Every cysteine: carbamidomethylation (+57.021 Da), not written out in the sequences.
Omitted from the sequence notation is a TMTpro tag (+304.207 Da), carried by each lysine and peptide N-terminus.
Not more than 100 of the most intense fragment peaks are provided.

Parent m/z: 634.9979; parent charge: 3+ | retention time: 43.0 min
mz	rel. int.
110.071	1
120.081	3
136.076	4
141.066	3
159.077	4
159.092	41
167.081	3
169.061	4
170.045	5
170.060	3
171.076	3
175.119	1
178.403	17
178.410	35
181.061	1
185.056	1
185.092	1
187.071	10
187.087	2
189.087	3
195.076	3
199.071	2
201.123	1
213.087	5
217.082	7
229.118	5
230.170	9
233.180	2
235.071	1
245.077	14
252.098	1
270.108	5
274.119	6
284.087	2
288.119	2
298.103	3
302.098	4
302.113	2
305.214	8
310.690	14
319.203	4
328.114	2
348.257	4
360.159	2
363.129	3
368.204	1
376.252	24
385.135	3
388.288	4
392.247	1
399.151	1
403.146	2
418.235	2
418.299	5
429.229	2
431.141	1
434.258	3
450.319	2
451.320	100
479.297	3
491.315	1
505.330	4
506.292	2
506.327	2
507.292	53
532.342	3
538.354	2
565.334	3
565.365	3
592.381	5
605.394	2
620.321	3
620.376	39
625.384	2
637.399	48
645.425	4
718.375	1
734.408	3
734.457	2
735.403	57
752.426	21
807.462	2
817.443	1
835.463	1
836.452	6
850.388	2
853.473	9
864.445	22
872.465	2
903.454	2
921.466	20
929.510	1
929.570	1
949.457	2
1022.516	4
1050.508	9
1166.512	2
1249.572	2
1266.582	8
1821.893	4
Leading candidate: AMIDEGETDWK
Estimated probability: 99%
Chemical formula: C71[13C]14H133N15[15N]4O27S; Error: +1.5 ppm; Intensity explained: 75%
Fragment matches: internal EG-28 = 159.08, W immonium = 159.09, internal EG-18 = 169.06, internal EG = 187.07, internal TD-28 = 189.09, internal TD-18 = 199.07, internal ID-28 = 201.12, internal TD = 217.08, internal ID = 229.12, internal DE = 245.08, internal GET-18 = 270.11, internal DW-28 = 274.12, internal DEG-18 = 284.09, internal GET = 288.12, internal DEG = 302.10, internal DW = 302.11, whole tag = 305.21, y2-17^2 = 310.69, y2^2 = 319.20, a1 = 348.26, internal MID = 360.16, y3-17^2 = 368.20, b1 = 376.25, internal GETD = 403.15, y4-18^2 = 418.24, internal DEGE = 431.14, y1 = 451.32, a2 = 479.30, b2 = 507.29, a3 = 592.38, b3 = 620.38, y2 = 637.40, y3-18 = 734.41, b4 = 735.40, y3 = 752.43, y4-18 = 835.46, y4-17 = 836.45, y4 = 853.47, b5 = 864.45, b6-18 = 903.45, b6 = 921.47, y6-17 = 1022.52, b7 = 1050.51, b9 = 1266.58

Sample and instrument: Organism of origin: Homo sapiens. Digestion was done with trypsin. Precursors were fragmented using HCD; instrument: Orbitrap Fusion Lumos.